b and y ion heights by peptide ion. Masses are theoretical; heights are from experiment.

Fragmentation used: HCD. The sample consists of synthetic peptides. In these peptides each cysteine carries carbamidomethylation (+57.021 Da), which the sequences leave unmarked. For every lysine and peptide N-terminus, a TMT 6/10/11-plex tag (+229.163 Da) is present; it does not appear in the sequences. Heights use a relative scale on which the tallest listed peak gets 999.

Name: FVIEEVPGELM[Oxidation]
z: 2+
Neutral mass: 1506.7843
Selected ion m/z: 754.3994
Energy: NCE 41
|mz|RelativeIntensity|ion|
|-----|-----|-----|
|166.053|370|y1|
|279.137|200|y2|
|377.239|320|b1|
|465.201|10|y4|
|476.307|470|b2|
|562.254|160|y5|
|589.391|320|b3|
|718.434|669|b4|
|847.476|999|b5|
|946.545|170|b6|
|1100.619|10|b8|
|1229.661|10|b9|
//

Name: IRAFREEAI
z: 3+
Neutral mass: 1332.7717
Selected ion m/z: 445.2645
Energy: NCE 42
|mz|RelativeIntensity|ion|
|-----|-----|-----|
|132.102|999|y1|
|203.139|214|y2|
|250.181|471|b2++|
|285.700|185|b3++|
|343.254|500|b1|
|359.234|314|b4++|
|437.285|86|b5++|
|496.270|171|y8++|
|501.806|100|b6++|
|566.327|100|b7++|
|617.325|114|y5|
|717.461|171|b4|
|764.394|100|y6|
|835.431|243|y7|
//

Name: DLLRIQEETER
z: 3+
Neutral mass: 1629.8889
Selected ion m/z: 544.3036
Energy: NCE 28
|mz|RelativeIntensity|ion|
|-----|-----|-----|
|175.119|999|y1|
|304.162|50|y2|
|345.197|370|b1|
|364.237|250|b4++|
|405.209|250|y3|
|420.779|50|b5++|
|452.722|40|y7++|
|458.281|250|b2|
|484.808|60|b6++|
|534.252|240|y4|
|549.329|260|b7++|
|571.365|200|b3|
|613.851|380|b8++|
|643.857|410|y10++|
|663.294|200|y5|
|728.896|709|b10++|
|791.353|140|y6|
//

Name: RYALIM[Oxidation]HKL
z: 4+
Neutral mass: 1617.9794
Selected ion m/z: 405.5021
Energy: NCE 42
|mz|RelativeIntensity|ion|
|-----|-----|-----|
|132.102|20|y1|
|193.639|140|b1++|
|275.171|90|b2++|
|310.690|529|b3++|
|313.713|100|y3++|
|367.232|999|b4++|
|423.774|819|b5++|
|489.360|639|y2|
|497.291|60|b6++|
|549.335|40|b2|
|620.372|150|b3|
|626.419|80|y3|
|733.456|410|b4|
|773.454|20|y4|
|846.540|110|b5|
//

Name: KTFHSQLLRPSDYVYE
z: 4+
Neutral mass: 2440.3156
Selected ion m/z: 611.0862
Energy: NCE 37
|mz|RelativeIntensity|ion|
|-----|-----|-----|
|148.060|150|y1|
|294.218|20|b1++|
|311.124|190|y2|
|344.742|20|b2++|
|396.569|10|b6+++|
|418.276|50|b3++|
|486.805|70|b4++|
|523.992|40|b9+++|
|530.321|30|b5++|
|585.354|20|b11+++|
|594.351|40|b6++|
|623.696|999|b12+++|
|650.893|40|b7++|
|678.051|170|b13+++|
|707.435|20|b8++|
|711.074|40|b14+++|
|785.485|10|b9++|
|935.041|160|b12++|
|1016.573|40|b13++|
//

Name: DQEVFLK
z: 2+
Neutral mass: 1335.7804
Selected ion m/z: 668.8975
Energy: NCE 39
|mz|RelativeIntensity|ion|
|-----|-----|-----|
|345.197|859|b1|
|376.276|999|y1|
|473.256|290|b2|
|489.360|579|y2|
|602.298|809|b3|
|636.428|889|y3|
|701.367|819|b4|
|735.497|370|y4|
|848.435|769|b5|
|961.519|380|b6|
|992.598|400|y6|
//

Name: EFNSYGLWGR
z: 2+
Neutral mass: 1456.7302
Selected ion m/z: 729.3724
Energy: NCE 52
|mz|RelativeIntensity|ion|
|-----|-----|-----|
|175.119|739|y1|
|232.140|220|y2|
|359.213|999|b1|
|376.198|20|y6++|
|418.220|110|y3|
|506.281|330|b2|
|531.304|40|y4|
|588.325|50|y5|
|620.324|490|b3|
|707.356|300|b4|
|751.389|20|y6|
|870.419|70|b5|
|927.441|60|b6|
//

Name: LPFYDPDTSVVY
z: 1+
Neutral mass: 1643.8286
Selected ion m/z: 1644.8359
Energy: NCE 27
|mz|RelativeIntensity|ion|
|-----|-----|-----|
|343.254|120|b1|
|587.375|50|b3|
|750.439|100|b4|
|780.377|60|y7|
|865.466|999|b5|
|962.518|10|b6|
|1077.545|190|b7|
|1178.593|60|b8|
|1265.625|80|b9|
|1302.589|220|y11|
|1364.694|220|b10|
|1463.762|300|b11|
//